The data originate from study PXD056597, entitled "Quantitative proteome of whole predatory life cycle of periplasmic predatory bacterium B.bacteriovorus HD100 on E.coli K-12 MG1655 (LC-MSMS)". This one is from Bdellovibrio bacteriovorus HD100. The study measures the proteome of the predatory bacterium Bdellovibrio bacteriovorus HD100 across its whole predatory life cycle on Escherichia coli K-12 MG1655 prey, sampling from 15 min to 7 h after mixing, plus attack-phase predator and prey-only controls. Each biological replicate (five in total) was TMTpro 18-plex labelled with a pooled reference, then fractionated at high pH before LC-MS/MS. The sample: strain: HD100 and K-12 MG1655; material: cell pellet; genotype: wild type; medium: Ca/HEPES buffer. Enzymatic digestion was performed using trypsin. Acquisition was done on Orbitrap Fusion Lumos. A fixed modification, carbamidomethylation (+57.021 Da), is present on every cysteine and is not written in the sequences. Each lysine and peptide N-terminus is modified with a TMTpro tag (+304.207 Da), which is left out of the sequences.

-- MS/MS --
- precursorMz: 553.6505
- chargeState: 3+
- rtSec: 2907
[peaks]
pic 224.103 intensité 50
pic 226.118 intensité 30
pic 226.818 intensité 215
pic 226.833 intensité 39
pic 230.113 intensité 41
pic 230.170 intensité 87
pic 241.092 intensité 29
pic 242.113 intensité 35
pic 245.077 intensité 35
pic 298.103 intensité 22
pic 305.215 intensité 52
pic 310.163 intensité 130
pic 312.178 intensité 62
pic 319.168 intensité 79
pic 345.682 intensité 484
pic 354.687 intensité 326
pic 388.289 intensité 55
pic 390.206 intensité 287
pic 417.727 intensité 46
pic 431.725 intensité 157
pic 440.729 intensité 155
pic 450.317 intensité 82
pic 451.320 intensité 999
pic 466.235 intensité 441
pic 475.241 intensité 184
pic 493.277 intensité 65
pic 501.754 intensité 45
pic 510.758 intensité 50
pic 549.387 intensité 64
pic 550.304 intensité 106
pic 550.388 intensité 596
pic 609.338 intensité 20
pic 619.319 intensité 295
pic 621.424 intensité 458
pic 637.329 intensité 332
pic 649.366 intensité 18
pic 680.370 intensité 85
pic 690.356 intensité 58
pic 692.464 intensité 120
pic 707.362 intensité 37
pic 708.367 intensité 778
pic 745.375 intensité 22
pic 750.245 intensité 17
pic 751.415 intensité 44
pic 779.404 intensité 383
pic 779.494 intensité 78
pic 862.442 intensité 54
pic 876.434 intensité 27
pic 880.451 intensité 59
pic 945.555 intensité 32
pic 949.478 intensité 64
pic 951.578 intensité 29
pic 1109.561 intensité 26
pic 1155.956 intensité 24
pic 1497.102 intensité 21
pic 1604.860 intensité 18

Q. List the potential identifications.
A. GMGSAATSAAVK
Confidence: firm, 99%
Could also be: none close

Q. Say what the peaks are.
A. {"y1 +K": 451.320, "y2 +V": 550.388, "y3 +A": 621.424, "y4 +A": 692.464, "y5 +S": 779.494, "y7 +AT": 951.578, "b2 +GM": 493.277, "b3 +G": 550.304, "b4 +S": 637.329, "b5 +A": 708.367, "b6 +A": 779.404, "b7 +T": 880.451, "b10 +SAA": 1109.561, "b4-H2O": 619.319, "b5-H2O": 690.356, "b7-H2O": 862.442, "b8-H2O": 949.478, "a4": 609.338, "a5": 680.370, "internal SAA": 230.113, "cleaved tag": 305.215}

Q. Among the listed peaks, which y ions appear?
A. y1, y2, y3, y4, y5 and y7.

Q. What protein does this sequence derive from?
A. Uncharacterized protein (Bd0082, Q6MRJ7), residues 365 to 376.

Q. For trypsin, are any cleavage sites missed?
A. None were missed.